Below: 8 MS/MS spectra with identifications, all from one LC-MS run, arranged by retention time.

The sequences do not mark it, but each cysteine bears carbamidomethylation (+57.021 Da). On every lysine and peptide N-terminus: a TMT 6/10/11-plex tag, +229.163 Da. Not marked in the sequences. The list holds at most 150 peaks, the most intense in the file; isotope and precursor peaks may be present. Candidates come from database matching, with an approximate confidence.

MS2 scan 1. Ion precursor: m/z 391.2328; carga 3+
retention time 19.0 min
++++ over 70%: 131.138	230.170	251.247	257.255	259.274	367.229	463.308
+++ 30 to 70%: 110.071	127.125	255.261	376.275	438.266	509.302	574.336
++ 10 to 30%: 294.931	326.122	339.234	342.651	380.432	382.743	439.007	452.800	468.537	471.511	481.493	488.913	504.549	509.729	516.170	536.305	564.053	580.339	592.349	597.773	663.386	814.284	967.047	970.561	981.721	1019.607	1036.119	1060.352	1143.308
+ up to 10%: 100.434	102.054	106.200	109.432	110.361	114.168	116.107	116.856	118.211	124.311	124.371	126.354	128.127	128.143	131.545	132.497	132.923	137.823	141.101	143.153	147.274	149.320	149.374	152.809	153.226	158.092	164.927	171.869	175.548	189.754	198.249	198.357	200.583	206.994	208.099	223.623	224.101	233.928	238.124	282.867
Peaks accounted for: y1 = 376.275, y2 = 463.308, y3 = 592.349, y4 = 663.386, b1 = 367.229, b2 = 438.266, b3 = 509.302, b4 = 580.339, y3-H2O = 574.336, a1 = 339.234, imm. E = 102.054, imm. H = 110.071, cleaved tag = 230.170, reporter ion = 127.125, reporter ion = 128.127, reporter ion = 131.138
First choice: HAAAESK - secure
Theoretical neutral mass: 1170.6763 Da
Backbone bonds with an ion: 6 of 6
Measured neutral mass: 1170.677 Da
Order not fixed by the main ion series: none

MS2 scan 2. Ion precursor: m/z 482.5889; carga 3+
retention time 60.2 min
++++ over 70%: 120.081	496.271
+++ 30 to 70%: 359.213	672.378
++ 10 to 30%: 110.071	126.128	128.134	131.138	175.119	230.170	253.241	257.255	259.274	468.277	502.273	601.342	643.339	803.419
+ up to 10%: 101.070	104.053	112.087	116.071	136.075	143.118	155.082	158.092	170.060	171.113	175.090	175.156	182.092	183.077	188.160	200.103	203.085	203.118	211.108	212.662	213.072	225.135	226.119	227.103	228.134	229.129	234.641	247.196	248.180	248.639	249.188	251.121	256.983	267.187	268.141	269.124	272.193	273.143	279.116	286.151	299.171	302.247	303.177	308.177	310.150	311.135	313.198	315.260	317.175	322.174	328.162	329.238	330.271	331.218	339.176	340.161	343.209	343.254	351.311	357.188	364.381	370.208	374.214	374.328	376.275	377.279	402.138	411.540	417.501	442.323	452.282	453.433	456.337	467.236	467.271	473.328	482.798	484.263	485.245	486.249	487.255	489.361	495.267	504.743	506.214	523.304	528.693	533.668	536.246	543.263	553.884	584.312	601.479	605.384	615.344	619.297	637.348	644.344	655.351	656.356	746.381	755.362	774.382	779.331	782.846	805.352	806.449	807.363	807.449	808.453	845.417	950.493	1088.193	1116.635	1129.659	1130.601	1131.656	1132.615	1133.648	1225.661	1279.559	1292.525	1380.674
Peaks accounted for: y1 = 175.119, y2 = 303.177, y3 = 374.214, y4 = 502.273, y5 = 601.342, y6 = 672.378, y7 = 803.419, y8 = 950.493, b1 = 359.213, b2 = 496.271, b2++ = 248.639, b3 = 643.339, b3++ = 322.174, b4 = 774.382, b5 = 845.417, y1-NH3 = 158.092, y2-NH3 = 286.151, y3-NH3 = 357.188, y4-H2O = 484.263, y4-NH3 = 485.245, y5-NH3 = 584.312, y6-NH3 = 655.351, y8-NH3++ = 467.236, a1 = 331.218, a2 = 468.277, a3 = 615.344, a4 = 746.381, int(AV-CO) = 143.118, int(AV) = 171.113, int(MA-CO) = 175.090, int(QA) = 200.103, int(MA) = 203.085, int(VQ) = 228.134, int(FM-CO) = 251.121, int(FM) = 279.116, int(AVQ) = 299.171, int(QAQ) = 328.162, int(AVQA) = 370.208, imm. Q = 101.070, imm. M = 104.053, imm. H = 110.071, imm. R-NH3 = 112.087, imm. F = 120.081, cleaved tag = 230.170, reporter ion = 126.128, reporter ion = 128.134, reporter ion = 131.138, y4-NH3 13C = 486.249, b3 13C = 644.344, y6-NH3 13C = 656.356
First choice: EHFMAVQAQR - secure
Theoretical neutral mass: 1444.7448 Da
Backbone bonds with an ion: 9 of 9
Protein: Cilia- and flagella-associated protein 45 (MGAL_10B036346, A0A8B6EZW6)
Measured neutral mass: 1444.745 Da
Order not fixed by the main ion series: none

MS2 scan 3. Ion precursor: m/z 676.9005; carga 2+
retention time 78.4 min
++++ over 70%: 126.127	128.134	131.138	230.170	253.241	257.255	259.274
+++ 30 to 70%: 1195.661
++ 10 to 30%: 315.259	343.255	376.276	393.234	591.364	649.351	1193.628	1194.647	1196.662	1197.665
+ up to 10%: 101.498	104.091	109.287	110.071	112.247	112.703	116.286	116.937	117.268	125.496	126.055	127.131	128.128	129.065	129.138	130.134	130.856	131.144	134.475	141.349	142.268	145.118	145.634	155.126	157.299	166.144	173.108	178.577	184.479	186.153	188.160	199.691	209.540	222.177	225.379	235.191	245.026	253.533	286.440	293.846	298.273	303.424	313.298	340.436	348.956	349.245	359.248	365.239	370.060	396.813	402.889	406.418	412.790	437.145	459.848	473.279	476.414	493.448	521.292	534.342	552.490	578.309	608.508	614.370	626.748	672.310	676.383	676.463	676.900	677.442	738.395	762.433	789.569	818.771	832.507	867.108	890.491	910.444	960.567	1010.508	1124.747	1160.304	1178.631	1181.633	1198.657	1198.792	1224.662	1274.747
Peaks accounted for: y1 = 376.276, y3 = 534.342, y4 = 591.364, y7 = 832.507, y8 = 960.567, b1 = 393.234, b2 = 521.292, b3 = 578.309, b4 = 649.351, b5 = 762.433, b7 = 890.491, y1-NH3 = 359.248, a1 = 365.239, prec++ = 676.900, cleaved tag = 230.170, reporter ion = 126.127, reporter ion = 127.131, reporter ion = 128.128, reporter ion = 128.134, reporter ion = 129.138, reporter ion = 130.134, reporter ion = 131.138, reporter ion = 131.144
First choice: YQGAIGASK - probable
Theoretical neutral mass: 1351.7865 Da
Backbone bonds with an ion: 8 of 8
Protein: Calpain catalytic domain-containing protein (MGAL_10B081307, A0A8B6CDB4)
Measured neutral mass: 1351.786 Da
Order not fixed by the main ion series: none

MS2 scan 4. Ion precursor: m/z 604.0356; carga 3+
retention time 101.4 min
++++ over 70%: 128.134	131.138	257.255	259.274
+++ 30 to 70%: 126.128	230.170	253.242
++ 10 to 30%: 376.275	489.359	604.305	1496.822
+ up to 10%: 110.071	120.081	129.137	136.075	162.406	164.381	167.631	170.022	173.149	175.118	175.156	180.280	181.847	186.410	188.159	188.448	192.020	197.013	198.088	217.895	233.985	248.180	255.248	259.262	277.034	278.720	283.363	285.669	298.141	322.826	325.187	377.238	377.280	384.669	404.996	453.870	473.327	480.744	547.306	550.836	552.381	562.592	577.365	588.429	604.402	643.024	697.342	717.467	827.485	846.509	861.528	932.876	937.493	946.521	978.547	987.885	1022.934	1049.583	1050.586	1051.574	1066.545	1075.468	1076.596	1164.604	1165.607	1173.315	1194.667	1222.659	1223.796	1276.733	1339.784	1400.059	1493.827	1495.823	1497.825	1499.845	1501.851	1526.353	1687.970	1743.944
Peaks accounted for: y1 = 376.275, y2 = 489.359, y3 = 588.429, y4 = 717.467, y5 = 846.509, y7 = 1076.596, b1 = 377.238, b6 = 1222.659, a6 = 1194.667, imm. F = 120.081, cleaved tag = 230.170, reporter ion = 126.128, reporter ion = 128.134, reporter ion = 129.137, reporter ion = 131.138, y1 13C = 377.280
First choice: FKTEEEVIK - probable
Theoretical neutral mass: 1809.0856 Da
Backbone bonds with an ion: 7 of 8
Protein: Succinate-semialdehyde dehydrogenase (MGAL_10B030456, A0A8B6FPV6)
Measured neutral mass: 1809.085 Da
Order not fixed by the main ion series: T3-E4

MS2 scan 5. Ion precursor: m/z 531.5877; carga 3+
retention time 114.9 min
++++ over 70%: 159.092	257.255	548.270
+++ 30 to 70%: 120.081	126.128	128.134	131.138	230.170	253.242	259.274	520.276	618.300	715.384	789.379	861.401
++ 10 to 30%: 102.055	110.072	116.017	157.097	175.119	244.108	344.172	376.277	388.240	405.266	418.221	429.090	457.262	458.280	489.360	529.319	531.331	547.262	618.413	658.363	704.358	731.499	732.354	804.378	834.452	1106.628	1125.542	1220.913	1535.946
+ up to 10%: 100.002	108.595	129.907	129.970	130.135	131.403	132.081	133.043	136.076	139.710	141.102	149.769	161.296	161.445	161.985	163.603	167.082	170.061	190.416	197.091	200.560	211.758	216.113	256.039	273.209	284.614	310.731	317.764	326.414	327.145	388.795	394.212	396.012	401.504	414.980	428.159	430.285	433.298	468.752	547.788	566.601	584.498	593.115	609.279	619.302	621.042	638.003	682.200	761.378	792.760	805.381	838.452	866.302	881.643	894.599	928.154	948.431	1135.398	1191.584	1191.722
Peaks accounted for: y1 = 175.119, y3 = 418.221, y4 = 547.262, y5 = 618.300, y6 = 804.378, y7 = 861.401, y8 = 948.431, b2 = 388.240, b3 = 548.270, b5 = 732.354, b6 = 789.379, y2-NH3 = 344.172, a3 = 520.276, a5 = 704.358, a6 = 761.378, imm. E = 102.055, imm. C(cam) = 133.043, imm. W = 159.092, cleaved tag = 230.170, reporter ion = 126.128, reporter ion = 128.134, reporter ion = 130.135, reporter ion = 131.138, y5 13C = 619.302, y6 13C = 805.381
First choice: TGCPSGWAEGWR - secure
Theoretical neutral mass: 1591.7405 Da
Backbone bonds with an ion: 9 of 11
Measured neutral mass: 1591.741 Da
Order not fixed by the main ion series: T1-G2, G10-W11

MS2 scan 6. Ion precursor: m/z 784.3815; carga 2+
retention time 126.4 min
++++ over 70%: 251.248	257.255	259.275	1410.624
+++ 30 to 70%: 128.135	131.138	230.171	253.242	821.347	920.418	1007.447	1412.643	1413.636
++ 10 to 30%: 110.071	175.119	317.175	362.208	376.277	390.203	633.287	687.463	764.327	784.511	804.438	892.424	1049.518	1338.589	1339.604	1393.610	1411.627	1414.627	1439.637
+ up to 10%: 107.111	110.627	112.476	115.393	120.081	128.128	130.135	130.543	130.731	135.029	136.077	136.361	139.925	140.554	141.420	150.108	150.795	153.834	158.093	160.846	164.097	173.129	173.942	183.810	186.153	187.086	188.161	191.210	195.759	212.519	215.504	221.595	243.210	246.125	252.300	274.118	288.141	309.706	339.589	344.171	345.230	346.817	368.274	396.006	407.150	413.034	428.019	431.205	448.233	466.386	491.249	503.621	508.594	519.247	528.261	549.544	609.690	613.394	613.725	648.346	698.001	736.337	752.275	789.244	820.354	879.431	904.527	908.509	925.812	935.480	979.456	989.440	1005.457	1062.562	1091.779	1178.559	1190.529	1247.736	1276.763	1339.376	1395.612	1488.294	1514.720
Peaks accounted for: y1 = 175.119, y3 = 448.233, y5 = 648.346, y7 = 804.438, y8 = 935.480, y9 = 1049.518, y10 = 1178.559, b1 = 390.203, b2 = 519.247, b3 = 633.287, b4 = 764.327, b5 = 821.347, b6 = 920.418, b7 = 1007.447, y1-NH3 = 158.093, y2-NH3 = 344.171, y3-NH3 = 431.205, b7-H2O = 989.440, b9-NH3 = 1190.529, a1 = 362.208, a2 = 491.249, a4 = 736.337, a6 = 892.424, a7 = 979.456, int(MGV) = 288.141, cleaved tag = 230.171, reporter ion = 128.128, reporter ion = 128.135, reporter ion = 130.135, reporter ion = 131.138
First choice: CENMGVSISWR - secure
Theoretical neutral mass: 1566.7486 Da
Backbone bonds with an ion: 9 of 10
Measured neutral mass: 1566.748 Da
Order not fixed by the main ion series: S9-W10

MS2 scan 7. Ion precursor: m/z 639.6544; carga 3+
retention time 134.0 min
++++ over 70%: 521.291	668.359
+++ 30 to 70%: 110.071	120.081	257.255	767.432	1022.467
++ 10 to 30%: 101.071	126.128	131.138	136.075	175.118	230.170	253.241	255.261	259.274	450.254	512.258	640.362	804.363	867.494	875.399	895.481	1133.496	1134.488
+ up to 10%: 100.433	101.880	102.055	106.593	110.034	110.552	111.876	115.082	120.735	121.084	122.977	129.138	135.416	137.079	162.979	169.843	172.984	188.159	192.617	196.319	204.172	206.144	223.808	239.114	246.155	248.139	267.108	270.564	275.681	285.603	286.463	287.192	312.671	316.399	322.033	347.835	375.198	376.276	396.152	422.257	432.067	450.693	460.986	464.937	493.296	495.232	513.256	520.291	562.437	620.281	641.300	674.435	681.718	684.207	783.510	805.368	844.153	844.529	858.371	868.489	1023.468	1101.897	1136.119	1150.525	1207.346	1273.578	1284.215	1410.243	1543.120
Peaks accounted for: y1 = 175.118, y2 = 246.155, y3 = 375.198, y4 = 512.258, y5 = 641.300, y6 = 804.363, y7 = 875.399, y8 = 1022.467, y9 = 1150.525, b1 = 287.192, b2 = 450.254, b3 = 521.291, b4 = 668.359, b5 = 767.432, b6 = 895.481, y4-NH3 = 495.232, y7-NH3 = 858.371, y9-NH3 = 1133.496, a2 = 422.257, a3 = 493.296, a4 = 640.362, a6 = 867.494, int(EH-CO) = 239.114, int(EH) = 267.108, int(EHE) = 396.152, imm. Q = 101.071, imm. E = 102.055, imm. H = 110.071, imm. F = 120.081, imm. Y = 136.075, cleaved tag = 230.170, reporter ion = 126.128, reporter ion = 129.138, reporter ion = 131.138, imm. F 13C = 121.084, imm. Y 13C = 137.079, y4 13C = 513.256, y6 13C = 805.368, y8 13C = 1023.468
First choice: GYAFVQFAYEHEAR - secure
Theoretical neutral mass: 1915.9420 Da
Backbone bonds with an ion: 13 of 13
Protein: RRM domain-containing protein (MGAL_10B048552, A0A8B6E7S3)
Measured neutral mass: 1915.941 Da
Order not fixed by the main ion series: none

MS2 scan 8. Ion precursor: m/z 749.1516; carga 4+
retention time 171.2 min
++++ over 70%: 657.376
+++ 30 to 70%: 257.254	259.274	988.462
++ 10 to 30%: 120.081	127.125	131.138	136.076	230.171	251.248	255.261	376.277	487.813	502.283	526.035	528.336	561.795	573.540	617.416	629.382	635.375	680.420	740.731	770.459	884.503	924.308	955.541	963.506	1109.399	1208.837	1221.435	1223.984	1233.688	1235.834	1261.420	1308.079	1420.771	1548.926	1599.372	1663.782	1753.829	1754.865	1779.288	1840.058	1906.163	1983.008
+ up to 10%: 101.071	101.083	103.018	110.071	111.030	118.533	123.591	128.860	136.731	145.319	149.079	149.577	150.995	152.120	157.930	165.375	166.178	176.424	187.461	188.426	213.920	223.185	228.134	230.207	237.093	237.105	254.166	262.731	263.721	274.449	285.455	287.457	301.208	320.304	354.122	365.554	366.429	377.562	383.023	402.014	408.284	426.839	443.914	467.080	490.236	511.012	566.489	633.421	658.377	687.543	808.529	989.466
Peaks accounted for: y1 = 376.277, y3 = 635.375, y6 = 963.506, b1 = 301.208, b3 = 528.336, b4 = 657.376, b5 = 770.459, b6 = 884.503, b7 = 955.541, a4 = 629.382, imm. Q = 101.071, imm. Y = 136.076, cleaved tag = 230.171, reporter ion = 127.125, reporter ion = 131.138, b4 13C = 658.377
First choice: AINELNAQYATEVDRIQAEMQK - probable
Theoretical neutral mass: 2992.5694 Da
Backbone bonds with an ion: 9 of 21
Protein: Uncharacterized protein (MGAL_10B077567, A0A8B6HIW0)
Measured neutral mass: 2992.577 Da
Order not fixed by the main ion series: I2-N3, Q8-I16, Q17-E19, M20-Q21

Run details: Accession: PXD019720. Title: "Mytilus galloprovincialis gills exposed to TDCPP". The sample analysed here came from Mytilus galloprovincialis. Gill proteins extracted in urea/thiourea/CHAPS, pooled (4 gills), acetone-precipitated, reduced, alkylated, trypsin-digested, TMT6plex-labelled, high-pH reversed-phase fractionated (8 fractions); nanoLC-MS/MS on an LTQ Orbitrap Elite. Conditions of this sample: run type: fraction series; material: gills; mixed conditions: control, solvent control (acetone) and TDCPP 10 µg/L at 7 and 28 days; extract: high pH reversed-phase peptide fraction; fraction: fraction 5. Proteolytic enzyme: trypsin. The peptides were measured on LTQ Orbitrap Elite.